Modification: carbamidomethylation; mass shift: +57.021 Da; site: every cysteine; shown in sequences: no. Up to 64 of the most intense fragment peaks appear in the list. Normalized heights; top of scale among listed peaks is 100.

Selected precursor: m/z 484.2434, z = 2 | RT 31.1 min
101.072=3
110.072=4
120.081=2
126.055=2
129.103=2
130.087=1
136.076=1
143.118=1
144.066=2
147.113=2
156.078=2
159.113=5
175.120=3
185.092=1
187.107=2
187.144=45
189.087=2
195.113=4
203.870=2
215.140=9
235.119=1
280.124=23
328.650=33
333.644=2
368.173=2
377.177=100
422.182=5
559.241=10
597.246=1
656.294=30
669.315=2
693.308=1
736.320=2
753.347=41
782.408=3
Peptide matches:
- TLPPHCSR: almost certain, 99%
Mods: only the fixed ones
Calculated monoisotopic mass: 966.4705 Da
Mass error: +1.8 ppm
Intensity explained: 89%
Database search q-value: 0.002
Protein match: Creatine kinase M-type (CKM, P06732)
Position in protein: 141-148
Protein's organism: Homo sapiens
Precursor neutral mass: 966.472 Da
Residues whose order the peaks leave open: T1-L2, C6-S7
Peak assignments:
m/z 377.18: y6²⁺
m/z 187.14: a2
m/z 753.35: y6
m/z 328.65: y5²⁺
m/z 656.29: y5
m/z 280.12: y4²⁺
m/z 559.24: y4
m/z 215.14: b2
m/z 422.18: y3
m/z 110.07: immonium H
m/z 195.11: internal PP
m/z 175.12: y1
m/z 736.32: y6-NH3
m/z 368.17: y6-H2O²⁺
m/z 235.12: internal PH

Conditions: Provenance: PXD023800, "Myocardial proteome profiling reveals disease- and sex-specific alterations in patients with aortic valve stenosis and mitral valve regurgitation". This sample is of Homo sapiens origin. Conditions of this sample: run type: pooled QC; method: Q Exactive HF-X, label-free data-dependent acquisition, unfractionated. The proteins had been digested by trypsin. Which fragmentation method? HCD.